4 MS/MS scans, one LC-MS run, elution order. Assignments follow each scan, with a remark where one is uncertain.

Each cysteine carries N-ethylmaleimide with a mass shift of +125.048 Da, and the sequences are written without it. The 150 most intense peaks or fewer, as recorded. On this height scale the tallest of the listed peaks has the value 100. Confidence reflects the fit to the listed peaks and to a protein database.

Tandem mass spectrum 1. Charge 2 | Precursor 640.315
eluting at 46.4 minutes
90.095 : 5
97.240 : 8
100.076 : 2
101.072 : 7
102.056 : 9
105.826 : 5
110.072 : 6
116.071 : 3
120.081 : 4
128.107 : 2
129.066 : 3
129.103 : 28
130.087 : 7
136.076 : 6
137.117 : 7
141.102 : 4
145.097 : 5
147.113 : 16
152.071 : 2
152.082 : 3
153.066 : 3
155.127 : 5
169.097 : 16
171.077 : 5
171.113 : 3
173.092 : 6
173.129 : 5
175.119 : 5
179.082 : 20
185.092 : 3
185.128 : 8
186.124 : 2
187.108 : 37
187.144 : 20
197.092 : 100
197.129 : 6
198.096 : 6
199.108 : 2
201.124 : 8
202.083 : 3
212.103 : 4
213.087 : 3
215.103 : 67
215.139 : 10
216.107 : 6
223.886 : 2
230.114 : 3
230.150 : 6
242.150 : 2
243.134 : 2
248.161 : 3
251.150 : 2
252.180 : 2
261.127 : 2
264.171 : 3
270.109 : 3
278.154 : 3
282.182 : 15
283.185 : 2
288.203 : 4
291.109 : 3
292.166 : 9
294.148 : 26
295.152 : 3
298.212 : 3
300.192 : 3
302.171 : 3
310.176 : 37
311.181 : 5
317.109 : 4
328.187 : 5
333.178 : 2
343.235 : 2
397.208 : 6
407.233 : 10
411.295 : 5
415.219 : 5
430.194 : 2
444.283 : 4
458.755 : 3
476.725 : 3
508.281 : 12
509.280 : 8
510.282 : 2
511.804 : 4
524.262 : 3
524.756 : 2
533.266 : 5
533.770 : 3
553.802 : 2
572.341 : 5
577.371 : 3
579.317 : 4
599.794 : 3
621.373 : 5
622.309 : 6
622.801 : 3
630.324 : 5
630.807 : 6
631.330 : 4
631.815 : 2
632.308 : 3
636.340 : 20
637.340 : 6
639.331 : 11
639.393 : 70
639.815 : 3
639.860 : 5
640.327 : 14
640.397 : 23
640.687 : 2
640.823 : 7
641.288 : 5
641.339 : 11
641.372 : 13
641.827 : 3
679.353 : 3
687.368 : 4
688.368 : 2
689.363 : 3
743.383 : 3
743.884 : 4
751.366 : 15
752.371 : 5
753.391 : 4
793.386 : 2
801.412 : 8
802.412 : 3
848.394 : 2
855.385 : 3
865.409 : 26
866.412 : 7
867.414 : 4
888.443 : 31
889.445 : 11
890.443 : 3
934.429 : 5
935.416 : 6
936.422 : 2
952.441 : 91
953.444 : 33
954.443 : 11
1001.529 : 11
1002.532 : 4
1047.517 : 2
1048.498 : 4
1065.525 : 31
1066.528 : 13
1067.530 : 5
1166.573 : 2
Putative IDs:
* [+42.0106]-ATISNDGATIM[+15.9949]K, probability 80%
* something unlisted, probability 20%
Ion assignments: int GA-CO 101.072; int GA 129.066; y1-H2O 129.103; y1-NH3 130.087; int AT-CO 145.097; y1 147.113; int AT 173.092; int IS-CO 173.129; a2 187.108; int TI-CO 187.144; b2-H2O 197.092; int TI-H2O 197.129; b2-H2O 13C 198.096; int IS 201.124; int SN 202.083; int GAT-H2O 212.103; b2 215.103; int TI 215.139; b2 13C 216.107; int GAT 230.114; y2-CH4SO 230.150; int IM[+15.9949] 261.127; y2 294.148; y2 13C 295.152; a3 300.192; int TIS 302.171; b3-H2O 310.176; b3-H2O 13C 311.181; int SND 317.109; b3 328.187; y3-CH4SO 343.235; b4-H2O 397.208; y3 407.233; b4 415.219; int ISND 430.194; y4-CH4SO 444.283; y9 2+ 476.725; y4 508.281; y4 13C 509.280; y4 13C2 510.282; y10-H2O 2+ 524.262; y10-NH3 2+ 524.756; y10 2+ 533.266; y10 2+ 13C 533.770; y6-CH4SO 572.341; y5 579.317; y6 636.340; y6 13C 637.340; y7-CH4SO 687.368; y7-CH4SO 13C 688.368; y7 751.366; y7 13C 752.371; y8-CH4SO 801.412; y8-CH4SO 13C 802.412; b9-H2O 855.385; y8 865.409; y8 13C 866.412; y8 13C2 867.414; y9-CH4SO 888.443; y9-CH4SO 13C 889.445; y9-CH4SO 13C2 890.443; y9-H2O 934.429; y9-NH3 935.416; y9-NH3 13C 936.422; y9 952.441; y9 13C 953.444; y9 13C2 954.443; y10-CH4SO 1001.529; y10-CH4SO 13C 1002.532; y10-H2O 1047.517; y10-NH3 1048.498; y10 1065.525; y10 13C 1066.528; y10 13C2 1067.530; y11 1166.573

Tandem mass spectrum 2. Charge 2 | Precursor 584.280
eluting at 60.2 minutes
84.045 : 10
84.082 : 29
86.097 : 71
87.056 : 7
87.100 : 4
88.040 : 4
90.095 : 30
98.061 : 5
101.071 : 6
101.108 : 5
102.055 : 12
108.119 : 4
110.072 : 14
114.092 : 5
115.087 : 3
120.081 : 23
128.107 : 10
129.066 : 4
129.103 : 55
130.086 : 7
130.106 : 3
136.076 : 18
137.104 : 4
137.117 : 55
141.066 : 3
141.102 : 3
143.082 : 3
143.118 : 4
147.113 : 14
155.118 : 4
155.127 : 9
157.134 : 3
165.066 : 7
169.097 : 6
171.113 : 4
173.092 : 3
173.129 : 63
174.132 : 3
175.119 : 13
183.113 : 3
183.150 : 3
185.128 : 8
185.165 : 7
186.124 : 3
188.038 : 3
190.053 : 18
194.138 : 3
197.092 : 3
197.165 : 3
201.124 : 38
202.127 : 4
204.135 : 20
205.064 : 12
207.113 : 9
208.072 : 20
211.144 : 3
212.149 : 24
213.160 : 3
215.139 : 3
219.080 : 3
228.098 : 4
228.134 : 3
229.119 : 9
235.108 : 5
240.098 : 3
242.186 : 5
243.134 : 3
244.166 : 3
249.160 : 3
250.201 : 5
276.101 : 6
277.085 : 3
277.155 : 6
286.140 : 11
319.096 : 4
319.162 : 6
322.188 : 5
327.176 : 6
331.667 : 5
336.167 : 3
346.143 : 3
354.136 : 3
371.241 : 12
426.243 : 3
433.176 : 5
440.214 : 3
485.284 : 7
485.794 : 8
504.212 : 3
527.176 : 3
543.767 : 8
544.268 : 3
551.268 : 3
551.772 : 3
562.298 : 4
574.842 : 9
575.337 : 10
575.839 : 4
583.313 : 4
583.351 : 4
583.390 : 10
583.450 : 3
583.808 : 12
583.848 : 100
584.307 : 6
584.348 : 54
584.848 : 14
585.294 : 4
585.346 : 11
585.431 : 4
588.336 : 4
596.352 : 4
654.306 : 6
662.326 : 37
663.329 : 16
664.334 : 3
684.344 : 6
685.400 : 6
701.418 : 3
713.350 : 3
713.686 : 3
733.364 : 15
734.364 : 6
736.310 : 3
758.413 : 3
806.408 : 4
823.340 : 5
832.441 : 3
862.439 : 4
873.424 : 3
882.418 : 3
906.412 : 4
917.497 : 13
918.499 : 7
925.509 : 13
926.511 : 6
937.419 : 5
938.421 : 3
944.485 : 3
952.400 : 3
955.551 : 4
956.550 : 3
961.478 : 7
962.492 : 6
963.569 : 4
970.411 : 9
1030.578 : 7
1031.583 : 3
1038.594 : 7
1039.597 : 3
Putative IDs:
* DLGM[+15.9949]APGGEFR selected as M+2, probability 40%
* something unlisted, probability 60%
Ion assignments: imm E-H2O 84.045; imm L/I 86.097; imm L/I 13C 87.100; a1 88.040; imm E 102.055; imm F 120.081; y1 175.119; a2 201.124; a2 13C 202.127; b2 229.119; int GM[+15.9949]A 276.101; b3 286.140; y2 322.188; y6 2+ 331.667; b4 433.176; b5-CH4SO 440.214; b5 504.212; parent-CH4SO 2+ 551.268; parent-CH4SO 2+ 13C 551.772; y6 662.326; y6 13C 663.329; y6 13C2 664.334; y7 733.364; y7 13C 734.364; y9-CH4SO 873.424; y9 937.419; y9 13C 938.421

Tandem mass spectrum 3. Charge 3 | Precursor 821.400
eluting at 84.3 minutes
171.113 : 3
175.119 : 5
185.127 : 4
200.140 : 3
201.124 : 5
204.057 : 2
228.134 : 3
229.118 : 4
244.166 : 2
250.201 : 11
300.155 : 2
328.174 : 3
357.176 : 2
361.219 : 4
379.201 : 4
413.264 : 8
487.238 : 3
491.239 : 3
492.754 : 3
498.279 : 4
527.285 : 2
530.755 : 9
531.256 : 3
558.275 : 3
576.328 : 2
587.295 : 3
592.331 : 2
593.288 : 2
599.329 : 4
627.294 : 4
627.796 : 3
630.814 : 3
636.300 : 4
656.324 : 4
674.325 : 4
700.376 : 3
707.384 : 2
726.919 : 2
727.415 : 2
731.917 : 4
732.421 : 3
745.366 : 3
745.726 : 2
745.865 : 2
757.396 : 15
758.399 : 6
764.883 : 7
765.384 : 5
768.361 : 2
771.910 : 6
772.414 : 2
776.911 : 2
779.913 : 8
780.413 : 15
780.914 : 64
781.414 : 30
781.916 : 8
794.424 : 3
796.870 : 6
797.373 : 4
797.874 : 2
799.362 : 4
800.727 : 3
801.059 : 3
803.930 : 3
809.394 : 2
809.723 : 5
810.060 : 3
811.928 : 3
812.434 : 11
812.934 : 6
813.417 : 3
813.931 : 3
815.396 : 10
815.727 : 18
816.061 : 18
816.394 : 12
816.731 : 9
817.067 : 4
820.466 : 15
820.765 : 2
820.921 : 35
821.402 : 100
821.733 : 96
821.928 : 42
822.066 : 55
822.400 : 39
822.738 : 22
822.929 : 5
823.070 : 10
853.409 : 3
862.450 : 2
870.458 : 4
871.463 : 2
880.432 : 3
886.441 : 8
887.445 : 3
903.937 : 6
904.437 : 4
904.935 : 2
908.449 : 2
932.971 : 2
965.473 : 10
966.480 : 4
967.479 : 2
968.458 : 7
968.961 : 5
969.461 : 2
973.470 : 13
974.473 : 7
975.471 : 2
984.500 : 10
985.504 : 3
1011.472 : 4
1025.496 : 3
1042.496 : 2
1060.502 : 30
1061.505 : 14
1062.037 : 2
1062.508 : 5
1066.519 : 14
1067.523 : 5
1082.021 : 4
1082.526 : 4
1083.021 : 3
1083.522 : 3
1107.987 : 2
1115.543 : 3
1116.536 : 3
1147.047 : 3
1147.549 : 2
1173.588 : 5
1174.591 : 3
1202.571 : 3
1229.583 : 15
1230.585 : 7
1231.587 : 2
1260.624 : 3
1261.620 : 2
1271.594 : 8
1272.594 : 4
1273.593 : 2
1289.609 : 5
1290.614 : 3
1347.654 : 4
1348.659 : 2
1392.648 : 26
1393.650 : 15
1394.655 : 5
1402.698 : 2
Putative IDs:
* [+42.0106]-KENLETLGGMSSISSEGTTHSVR, probability 85%
* something unlisted, probability 15%
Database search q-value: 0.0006 | Order not fixed by the main ion series: N3-L4, T6-L7, S21-V22
Ion assignments: b1 171.113; y1 175.119; int NL-CO 200.140; int SI 201.124; int NL 228.134; b2 300.155; int ENL 357.176; y3 361.219; y7 2+ 379.201; y9 2+ 487.238; b9 2+ 492.754; y4 498.279; b4 527.285; y10 2+ 530.755; y10 2+ 13C 531.256; b10 2+ 558.275; y11 2+ 587.295; y5 599.329; y12 2+ 630.814; b12-H2O 2+ 636.300; b5 656.324; y13 2+ 674.325; y6 700.376; b14 2+ 745.366; b14 2+ 13C 745.865; y7 757.396; y7 13C 758.399; y15 2+ 768.361; y16 2+ 796.870; y16 2+ 13C 797.373; y16 2+ 13C2 797.874; parent-H2O 3+ 815.396; parent-NH3 3+ 815.727; parent-NH3 3+ 13C 816.061; parent-NH3 3+ 13C2 816.394; parent-NH3 3+ 13C3 816.731; parent 3+ 821.402; parent 3+ 13C 821.733; parent 3+ 13C2 822.066; parent 3+ 13C3 822.400; b16 2+ 853.409; b7 870.458; b7 13C 871.463; y8 886.441; y8 13C 887.445; y18 2+ 903.937; y18 2+ 13C 904.437; y18 2+ 13C2 904.935; y19 2+ 968.458; y19 2+ 13C 968.961; y19 2+ 13C2 969.461; y9 973.470; y9 13C 974.473; y9 13C2 975.471; b9 984.500; b9 13C 985.504; y10-H2O 1042.496; y10 1060.502; y10 13C 1061.505; y10 13C2 1062.508; y21 2+ 1082.021; y21 2+ 13C 1082.526; y21 2+ 13C2 1083.021; y21 2+ 13C3 1083.522; b10 1115.543; b10 13C 1116.536; y11 1173.588; y11 13C 1174.591; b11 1202.571; y12 1260.624; a12 1261.620; b12-H2O 1271.594; b12-H2O 13C 1272.594; b12-H2O 13C2 1273.593; b12 1289.609; b12 13C 1290.614; y13 1347.654; y13 13C 1348.659; b13 1402.698

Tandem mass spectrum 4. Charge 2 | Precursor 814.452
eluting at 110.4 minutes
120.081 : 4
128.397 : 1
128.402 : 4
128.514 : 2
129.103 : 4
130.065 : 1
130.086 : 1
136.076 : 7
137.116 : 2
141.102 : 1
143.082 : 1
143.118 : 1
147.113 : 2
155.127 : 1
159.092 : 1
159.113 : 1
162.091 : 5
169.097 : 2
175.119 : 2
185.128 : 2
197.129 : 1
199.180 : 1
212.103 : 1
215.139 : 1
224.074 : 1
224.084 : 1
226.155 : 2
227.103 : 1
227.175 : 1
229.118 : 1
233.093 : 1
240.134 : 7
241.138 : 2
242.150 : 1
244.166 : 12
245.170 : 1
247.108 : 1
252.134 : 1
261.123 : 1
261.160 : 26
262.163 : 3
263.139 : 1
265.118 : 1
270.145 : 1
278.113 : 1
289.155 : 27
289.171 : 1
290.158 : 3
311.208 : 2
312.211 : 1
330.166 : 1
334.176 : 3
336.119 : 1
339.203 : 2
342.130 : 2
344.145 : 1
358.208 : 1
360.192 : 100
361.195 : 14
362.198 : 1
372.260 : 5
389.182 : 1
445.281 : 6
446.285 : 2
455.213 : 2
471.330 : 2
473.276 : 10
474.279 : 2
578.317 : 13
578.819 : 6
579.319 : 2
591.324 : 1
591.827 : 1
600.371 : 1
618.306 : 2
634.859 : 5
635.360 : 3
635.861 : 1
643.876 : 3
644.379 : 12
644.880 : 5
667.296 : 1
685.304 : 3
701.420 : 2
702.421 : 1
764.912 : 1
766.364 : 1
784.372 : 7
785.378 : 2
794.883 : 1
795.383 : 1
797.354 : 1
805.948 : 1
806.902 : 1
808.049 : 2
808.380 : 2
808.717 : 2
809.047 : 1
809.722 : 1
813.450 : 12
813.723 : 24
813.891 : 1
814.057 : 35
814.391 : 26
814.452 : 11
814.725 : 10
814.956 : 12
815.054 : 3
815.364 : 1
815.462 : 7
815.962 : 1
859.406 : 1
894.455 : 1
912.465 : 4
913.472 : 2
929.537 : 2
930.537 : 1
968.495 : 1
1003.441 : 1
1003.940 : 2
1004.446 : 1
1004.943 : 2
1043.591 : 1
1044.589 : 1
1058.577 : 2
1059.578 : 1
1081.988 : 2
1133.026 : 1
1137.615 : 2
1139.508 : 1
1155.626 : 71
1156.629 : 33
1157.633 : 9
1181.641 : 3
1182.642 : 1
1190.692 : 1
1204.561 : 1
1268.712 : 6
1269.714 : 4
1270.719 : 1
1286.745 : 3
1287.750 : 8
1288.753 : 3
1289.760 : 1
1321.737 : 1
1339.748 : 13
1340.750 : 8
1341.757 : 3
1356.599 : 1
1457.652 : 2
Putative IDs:
* [+26.0157]-VYALPEDITEVKPK, probability 75%
* something unlisted, probability 25%
Ion assignments: y1-H2O 129.103; y1-NH3 130.086; imm Y 136.076; y1 147.113; int AL 185.128; int IT-H2O 197.129; int IT 215.139; y2-H2O 226.155; int PE 227.103; int DI 229.118; y2 244.166; y2 13C 245.170; a2 261.160; a2 13C 262.163; b2 289.155; b2 13C 290.158; int DIT 330.166; int PED 342.130; b3 360.192; b3 13C 361.195; b3 13C2 362.198; y3 372.260; a4 445.281; a4 13C 446.285; int LPED 455.213; y4 471.330; b4 473.276; b4 13C 474.279; y10 2+ 578.317; y10 2+ 13C 578.819; y10 2+ 13C2 579.319; y5 600.371; y11 2+ 634.859; y11 2+ 13C 635.360; y11 2+ 13C2 635.861; int PEDITE 685.304; y6 701.420; y6 13C 702.421; parent 2+ 814.452; parent 2+ 13C 814.956; parent 2+ 13C2 815.462; parent 2+ 13C3 815.962; y8 929.537; y8 13C 930.537; y9 1058.577; y9 13C 1059.578; y10-H2O 1137.615; y10 1155.626; y10 13C 1156.629; y10 13C2 1157.633; y11 1268.712; y11 13C 1269.714; y11 13C2 1270.719; y12-H2O 1321.737; y12 1339.748; y12 13C 1340.750; y12 13C2 1341.757

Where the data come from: The sample originates from Drosophila melanogaster. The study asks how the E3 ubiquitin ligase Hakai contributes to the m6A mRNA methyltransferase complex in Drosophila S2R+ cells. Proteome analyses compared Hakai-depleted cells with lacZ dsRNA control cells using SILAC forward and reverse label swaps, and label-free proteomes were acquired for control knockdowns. S2R+ cells depleted by dsRNA over 6 days, MG132 for 6 h before RIPA lysis; SILAC heavy/light lysates mixed 1:1, in-gel trypsin digestion, C18 StageTips; LC-MS/MS on Q Exactive Plus, MaxQuant quantification. Sample details: strain: S2R+; material: cells; silac mix: Hakai knockdown (heavy) vs lacZ control knockdown (light), forward. Digestion of the proteins employed trypsin. Setup: Q Exactive Plus, HCD.